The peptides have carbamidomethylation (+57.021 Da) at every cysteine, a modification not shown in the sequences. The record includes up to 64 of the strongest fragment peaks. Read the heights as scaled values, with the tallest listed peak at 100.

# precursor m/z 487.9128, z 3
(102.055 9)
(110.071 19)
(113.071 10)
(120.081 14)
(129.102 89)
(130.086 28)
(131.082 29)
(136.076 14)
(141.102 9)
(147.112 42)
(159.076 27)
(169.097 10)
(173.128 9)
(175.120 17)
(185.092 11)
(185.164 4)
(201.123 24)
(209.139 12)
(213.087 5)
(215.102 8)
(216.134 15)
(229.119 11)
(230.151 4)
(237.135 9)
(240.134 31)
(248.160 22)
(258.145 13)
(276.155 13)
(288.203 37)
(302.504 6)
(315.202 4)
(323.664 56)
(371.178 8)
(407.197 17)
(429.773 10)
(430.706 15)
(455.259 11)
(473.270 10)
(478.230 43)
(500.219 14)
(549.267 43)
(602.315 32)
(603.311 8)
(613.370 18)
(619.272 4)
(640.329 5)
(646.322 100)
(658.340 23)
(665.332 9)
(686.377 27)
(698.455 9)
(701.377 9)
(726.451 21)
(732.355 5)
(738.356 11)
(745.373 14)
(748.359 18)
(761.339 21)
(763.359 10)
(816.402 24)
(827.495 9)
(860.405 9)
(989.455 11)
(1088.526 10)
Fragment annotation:
102.055: E immonium
129.102: y1-H2O
130.086: y1-NH3
131.082: a2
141.102: PA-CO internal
147.112: y1
159.076: b2
169.097: PA internal
185.092: DP-CO internal
201.123: VE-CO internal
213.087: DP internal
215.102: VD internal
216.134: SK internal
229.119: VE internal
240.134: PAA internal
258.145: y2-H2O
276.155: y2
315.202: SKV internal
323.664: y6^2
407.197: y3
430.706: y8^2
455.259: b5-H2O
473.270: b5
478.230: y4
500.219: PAAME internal
549.267: y5
602.315: b6
646.322: y6
701.377: b7
761.339: y7
816.402: b8
860.405: y8
989.455: y9
1088.526: y10
Ranking:
#1 ASSKVEVDPAAMEK, probability 0.99
Calculated monoisotopic mass: 1460.7181 Da | Backbone bonds with an ion: 11 of 13 | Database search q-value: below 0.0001

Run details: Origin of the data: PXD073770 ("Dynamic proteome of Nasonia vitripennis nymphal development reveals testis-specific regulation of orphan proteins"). Source species: Nasonia vitripennis. Protease for the digest: trypsin. Run on Q Exactive HF.